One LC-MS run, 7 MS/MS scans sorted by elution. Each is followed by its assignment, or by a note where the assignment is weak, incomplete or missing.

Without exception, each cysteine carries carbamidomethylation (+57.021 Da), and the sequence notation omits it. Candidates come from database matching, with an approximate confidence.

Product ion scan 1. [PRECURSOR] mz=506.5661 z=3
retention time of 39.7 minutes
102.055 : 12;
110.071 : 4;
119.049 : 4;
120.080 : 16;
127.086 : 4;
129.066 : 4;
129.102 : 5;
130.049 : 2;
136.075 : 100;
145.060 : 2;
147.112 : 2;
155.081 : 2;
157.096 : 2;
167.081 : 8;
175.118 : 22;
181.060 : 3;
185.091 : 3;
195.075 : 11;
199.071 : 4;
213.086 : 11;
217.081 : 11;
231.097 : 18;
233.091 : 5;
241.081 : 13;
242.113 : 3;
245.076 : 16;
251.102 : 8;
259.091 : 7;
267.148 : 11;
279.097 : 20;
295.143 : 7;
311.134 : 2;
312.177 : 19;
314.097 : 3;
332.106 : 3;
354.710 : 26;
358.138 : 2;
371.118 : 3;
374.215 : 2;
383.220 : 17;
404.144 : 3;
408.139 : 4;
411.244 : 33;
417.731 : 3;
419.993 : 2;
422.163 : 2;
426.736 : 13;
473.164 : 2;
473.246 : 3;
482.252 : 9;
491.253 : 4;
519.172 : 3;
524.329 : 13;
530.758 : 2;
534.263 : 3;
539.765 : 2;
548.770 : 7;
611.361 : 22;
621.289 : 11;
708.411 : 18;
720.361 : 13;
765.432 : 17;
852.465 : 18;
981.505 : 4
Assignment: Q[Deamidated]EYDESGPSIVHR 99%
Peak annotations: a1 at 102.055 | imm H at 110.071 | int GP-28 at 127.086 | imm Y at 136.075 | int SG at 145.060 | int GP at 155.081 | int PS-28 at 157.096 | int PS-18 at 167.081 | y1 at 175.118 | int PS at 185.091 | int ES-18 at 199.071 | int ES at 217.081 | a2 at 231.097 | b2-18 at 241.081 | int SGP at 242.113 | int DE at 245.076 | int YD-28 at 251.102 | b2 at 259.091 | int YD at 279.097 | y2 at 312.177 | int DES-18 at 314.097 | int DES at 332.106 | y6^2 at 354.710 | y7-18^2 at 374.215 | y7^2 at 383.220 | b3-18 at 404.144 | int EYD at 408.139 | y3 at 411.244 | y8-18^2 at 417.731 | y8^2 at 426.736 | y9-18^2 at 482.252 | y9^2 at 491.253 | b4-18 at 519.172 | y4 at 524.329 | y10-18^2 at 539.765 | y10^2 at 548.770 | y5 at 611.361 | y6 at 708.411 | y7 at 765.432 | y8 at 852.465 | y9 at 981.505

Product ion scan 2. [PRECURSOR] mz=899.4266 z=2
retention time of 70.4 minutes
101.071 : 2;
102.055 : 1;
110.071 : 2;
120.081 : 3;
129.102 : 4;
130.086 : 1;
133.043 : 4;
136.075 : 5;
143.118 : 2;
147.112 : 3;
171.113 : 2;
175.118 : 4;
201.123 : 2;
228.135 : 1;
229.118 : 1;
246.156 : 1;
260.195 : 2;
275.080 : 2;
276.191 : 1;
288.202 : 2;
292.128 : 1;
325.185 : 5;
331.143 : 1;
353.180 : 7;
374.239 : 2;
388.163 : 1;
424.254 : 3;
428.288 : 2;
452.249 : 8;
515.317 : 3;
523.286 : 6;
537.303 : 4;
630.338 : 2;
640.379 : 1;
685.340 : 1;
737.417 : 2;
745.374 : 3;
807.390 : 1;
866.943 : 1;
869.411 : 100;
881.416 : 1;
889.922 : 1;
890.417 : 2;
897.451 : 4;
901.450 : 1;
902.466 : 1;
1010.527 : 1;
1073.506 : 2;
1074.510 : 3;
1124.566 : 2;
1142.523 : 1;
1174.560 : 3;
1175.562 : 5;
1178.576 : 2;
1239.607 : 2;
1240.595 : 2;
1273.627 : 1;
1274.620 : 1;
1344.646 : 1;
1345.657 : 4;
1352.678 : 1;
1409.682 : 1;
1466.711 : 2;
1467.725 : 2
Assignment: no reliable match

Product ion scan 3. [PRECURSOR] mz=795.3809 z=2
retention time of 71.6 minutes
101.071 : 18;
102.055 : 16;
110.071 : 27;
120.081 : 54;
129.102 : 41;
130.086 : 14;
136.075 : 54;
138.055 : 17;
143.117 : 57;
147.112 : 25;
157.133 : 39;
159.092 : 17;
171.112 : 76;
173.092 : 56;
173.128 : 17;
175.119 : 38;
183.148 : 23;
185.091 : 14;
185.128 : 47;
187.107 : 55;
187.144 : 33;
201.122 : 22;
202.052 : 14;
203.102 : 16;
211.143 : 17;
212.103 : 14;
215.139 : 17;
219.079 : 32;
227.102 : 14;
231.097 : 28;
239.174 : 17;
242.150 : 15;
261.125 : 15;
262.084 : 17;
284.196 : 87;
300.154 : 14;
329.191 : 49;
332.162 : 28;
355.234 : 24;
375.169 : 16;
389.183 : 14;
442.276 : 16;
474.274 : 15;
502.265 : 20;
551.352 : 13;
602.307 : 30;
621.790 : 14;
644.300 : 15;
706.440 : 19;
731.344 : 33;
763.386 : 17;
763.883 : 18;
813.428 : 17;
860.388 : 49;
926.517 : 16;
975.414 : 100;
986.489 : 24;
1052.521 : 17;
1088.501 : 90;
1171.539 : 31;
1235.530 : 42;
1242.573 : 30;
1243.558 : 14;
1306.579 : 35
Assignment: GILAM[Oxidation]LDEECLRPG 90%
Peak annotations: imm E at 102.055 | a2 at 143.117 | int LA-28 at 157.133 | b2 at 171.112 | y2 at 173.092 | int LA at 185.128 | int AM[Oxidation] at 219.079 | int M[Oxidation]L at 261.125 | b3 at 284.196 | y3 at 329.191 | int LAM[Oxidation] at 332.162 | b4 at 355.234 | y4 at 442.276 | a5 at 474.274 | b5 at 502.265 | b6-64 at 551.352 | y5 at 602.307 | y6 at 731.344 | precursor-64^2 at 763.386 | precursor-64^2 M+1 at 763.883 | y7 at 860.388 | y8 at 975.414 | y9 at 1088.501 | y10-64 at 1171.539 | y10 at 1235.530 | y11-64 at 1242.573 | b11-18 at 1243.558 | y11 at 1306.579

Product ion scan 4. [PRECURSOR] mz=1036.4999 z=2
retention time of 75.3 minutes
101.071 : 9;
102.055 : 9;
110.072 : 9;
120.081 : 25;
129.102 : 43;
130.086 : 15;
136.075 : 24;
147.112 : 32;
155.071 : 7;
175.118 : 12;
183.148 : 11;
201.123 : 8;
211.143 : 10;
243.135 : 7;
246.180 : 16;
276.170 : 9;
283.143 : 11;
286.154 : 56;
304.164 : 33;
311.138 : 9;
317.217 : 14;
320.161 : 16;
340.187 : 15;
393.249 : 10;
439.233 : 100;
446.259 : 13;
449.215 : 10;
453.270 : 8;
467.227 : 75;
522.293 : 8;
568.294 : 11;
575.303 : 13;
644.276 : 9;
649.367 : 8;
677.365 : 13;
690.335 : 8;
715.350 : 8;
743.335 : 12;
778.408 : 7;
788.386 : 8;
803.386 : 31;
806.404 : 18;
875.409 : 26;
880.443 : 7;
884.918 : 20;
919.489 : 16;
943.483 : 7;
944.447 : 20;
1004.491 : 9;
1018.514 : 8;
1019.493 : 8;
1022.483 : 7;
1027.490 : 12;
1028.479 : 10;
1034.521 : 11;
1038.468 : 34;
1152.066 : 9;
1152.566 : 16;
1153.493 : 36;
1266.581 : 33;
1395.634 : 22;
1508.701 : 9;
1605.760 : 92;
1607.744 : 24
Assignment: [Formyl]-KFYPLEIDYGQDEEAVK 80%; or K[Formyl]FYPLEIDYGQDEEAVK 5%
Peak annotations (first sequence): imm Q at 101.071 | imm E at 102.055 | imm F at 120.081 | a1 at 129.102 | y1-17 at 130.086 | imm Y at 136.075 | y1 at 147.112 | int PL-28 at 183.148 | int PL at 211.143 | int LE at 243.135 | y2 at 246.180 | a2 at 276.170 | int FY-28 at 283.143 | b2-18 at 286.154 | b2 at 304.164 | int FY at 311.138 | y3 at 317.217 | int PLE at 340.187 | a3 at 439.233 | y4 at 446.259 | b3-18 at 449.215 | int PLEI at 453.270 | b3 at 467.227 | int PLEID at 568.294 | y5 at 575.303 | a5 at 649.367 | b5 at 677.365 | y6 at 690.335 | a6 at 778.408 | b6-18 at 788.386 | y14^2 at 803.386 | b6 at 806.404 | y8 at 875.409 | y15^2 at 884.918 | b7 at 919.489 | precursor-18^2 at 1027.490 | b8 at 1034.521 | y9 at 1038.468 | y10 at 1153.493 | y11 at 1266.581 | y12 at 1395.634 | y13 at 1508.701 | y14 at 1605.760

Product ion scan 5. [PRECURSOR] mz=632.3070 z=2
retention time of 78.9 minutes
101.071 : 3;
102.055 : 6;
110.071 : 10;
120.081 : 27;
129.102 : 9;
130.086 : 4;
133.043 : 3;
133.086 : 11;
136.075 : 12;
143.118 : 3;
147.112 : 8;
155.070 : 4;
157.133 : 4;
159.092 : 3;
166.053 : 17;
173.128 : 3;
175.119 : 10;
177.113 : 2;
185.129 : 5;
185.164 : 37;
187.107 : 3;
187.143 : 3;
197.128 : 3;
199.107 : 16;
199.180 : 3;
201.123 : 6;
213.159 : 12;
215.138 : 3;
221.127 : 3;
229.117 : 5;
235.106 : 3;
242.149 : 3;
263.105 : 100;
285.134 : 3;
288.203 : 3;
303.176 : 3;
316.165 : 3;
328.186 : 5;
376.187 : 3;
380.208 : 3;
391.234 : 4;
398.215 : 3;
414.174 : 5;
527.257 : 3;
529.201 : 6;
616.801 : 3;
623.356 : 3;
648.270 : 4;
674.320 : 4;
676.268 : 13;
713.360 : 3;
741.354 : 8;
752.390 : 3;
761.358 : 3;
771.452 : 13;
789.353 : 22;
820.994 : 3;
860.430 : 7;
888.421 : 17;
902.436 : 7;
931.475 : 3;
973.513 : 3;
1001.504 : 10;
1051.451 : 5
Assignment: VLDFEHFLPM[Oxidation] 99%
Peak annotations: imm E at 102.055 | imm H at 110.071 | imm F at 120.081 | y1 at 166.053 | a2 at 185.164 | y2-64 at 199.107 | int LD-28 at 201.123 | b2 at 213.159 | int LD at 229.117 | y2 at 263.105 | int HF at 285.134 | b3 at 328.186 | y3 at 376.187 | int HFL at 398.215 | int FEH at 414.174 | int EHFL at 527.257 | int DFEH at 529.201 | a6 at 713.360 | b6 at 741.354 | y6 at 789.353 | a7 at 860.430 | b7 at 888.421 | a8 at 973.513 | b8 at 1001.504 | y8 at 1051.451

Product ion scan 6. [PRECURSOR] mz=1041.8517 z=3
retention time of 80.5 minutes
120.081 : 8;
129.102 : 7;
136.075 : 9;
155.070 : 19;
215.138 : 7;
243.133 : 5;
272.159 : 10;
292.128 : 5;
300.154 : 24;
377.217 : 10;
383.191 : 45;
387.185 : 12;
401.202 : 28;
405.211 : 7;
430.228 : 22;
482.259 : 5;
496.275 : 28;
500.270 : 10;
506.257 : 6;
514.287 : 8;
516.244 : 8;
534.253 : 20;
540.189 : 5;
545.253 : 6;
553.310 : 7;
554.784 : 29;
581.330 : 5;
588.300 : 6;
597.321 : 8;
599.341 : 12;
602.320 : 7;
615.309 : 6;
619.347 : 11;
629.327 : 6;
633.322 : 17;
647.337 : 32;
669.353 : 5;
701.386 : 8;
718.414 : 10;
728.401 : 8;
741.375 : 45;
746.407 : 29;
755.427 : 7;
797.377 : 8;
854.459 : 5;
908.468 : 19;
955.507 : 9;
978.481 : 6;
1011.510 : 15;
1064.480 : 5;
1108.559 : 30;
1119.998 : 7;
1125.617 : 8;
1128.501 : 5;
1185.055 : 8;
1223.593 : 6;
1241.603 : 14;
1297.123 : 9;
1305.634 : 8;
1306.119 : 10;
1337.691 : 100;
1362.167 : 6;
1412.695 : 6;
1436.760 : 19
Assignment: [Formyl]-SALTIQLIQNHFVDEYDPTIEDSYRK 35%
Peak annotations: imm F at 120.081 | y1-18 at 129.102 | imm Y at 136.075 | a3 at 272.159 | b3 at 300.154 | b4-18 at 383.191 | b4 at 401.202 | b5-18 at 496.275 | y8^2 at 506.257 | b5 at 514.287 | y4 at 553.310 | y9^2 at 554.784 | b7 at 755.427 | y6 at 797.377 | y8 at 1011.510 | y17^2 at 1064.480 | y9 at 1108.559 | y18-17^2 at 1119.998 | y18^2 at 1128.501 | y19^2 at 1185.055 | y10 at 1223.593 | y20^2 at 1241.603 | y21-17^2 at 1297.123 | y21^2 at 1305.634 | y22^2 at 1362.167 | y23^2 at 1412.695

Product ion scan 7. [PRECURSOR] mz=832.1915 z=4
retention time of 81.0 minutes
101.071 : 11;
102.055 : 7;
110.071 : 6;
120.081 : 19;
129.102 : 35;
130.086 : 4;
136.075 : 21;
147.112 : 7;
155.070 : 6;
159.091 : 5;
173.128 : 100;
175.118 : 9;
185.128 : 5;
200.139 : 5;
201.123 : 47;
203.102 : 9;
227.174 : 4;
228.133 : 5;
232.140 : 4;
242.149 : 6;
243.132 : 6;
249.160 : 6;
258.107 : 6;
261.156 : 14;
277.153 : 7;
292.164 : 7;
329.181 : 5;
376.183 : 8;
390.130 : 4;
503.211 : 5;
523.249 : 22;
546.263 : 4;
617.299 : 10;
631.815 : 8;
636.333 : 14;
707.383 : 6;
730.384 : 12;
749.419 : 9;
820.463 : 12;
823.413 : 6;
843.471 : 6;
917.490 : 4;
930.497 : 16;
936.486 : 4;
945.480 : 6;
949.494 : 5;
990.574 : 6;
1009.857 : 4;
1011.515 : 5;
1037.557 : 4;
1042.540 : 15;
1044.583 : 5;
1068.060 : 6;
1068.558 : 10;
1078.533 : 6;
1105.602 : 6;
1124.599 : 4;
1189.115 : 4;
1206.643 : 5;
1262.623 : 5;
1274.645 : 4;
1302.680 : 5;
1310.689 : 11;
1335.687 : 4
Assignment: SIVDYKPNLDLLEQQHQLIQ[Deamidated]EALIFDNK 85%; or SIVDYKPNLDLLEQQHQLIQEALIFDNK as its M+1 isotope 10%
Peak annotations (first sequence): imm Q at 101.071 | imm E at 102.055 | imm H at 110.071 | imm F at 120.081 | y1-18 at 129.102 | y1-17 at 130.086 | imm Y at 136.075 | y1 at 147.112 | a2 at 173.128 | int AL at 185.128 | int NL-28 at 200.139 | b2 at 201.123 | int LL at 227.174 | int NL at 228.133 | int QL at 242.149 | int LE at 243.132 | int EQ at 258.107 | y2 at 261.156 | int YK at 292.164 | y3 at 376.183 | y4 at 523.249 | y5 at 636.333 | y6 at 749.419 | y7 at 820.463 | y8 at 949.494 | b17^2 at 1011.515 | y26^3 at 1042.540 | b18^2 at 1068.060 | b18^2 M+1 at 1068.558 | y9 at 1078.533 | b19^2 at 1124.599 | b20^2 at 1189.115 | y22^2 at 1310.689

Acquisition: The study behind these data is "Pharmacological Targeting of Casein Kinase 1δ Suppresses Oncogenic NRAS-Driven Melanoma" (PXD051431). The biological material was derived from Homo sapiens. Experimental condition: material: cells; treatment: bait: FLAG-S-USP46; extract: tandem affinity purification (anti-FLAG then S-protein). Enzyme: trypsin. Data were collected with HCD fragmentation on Q Exactive.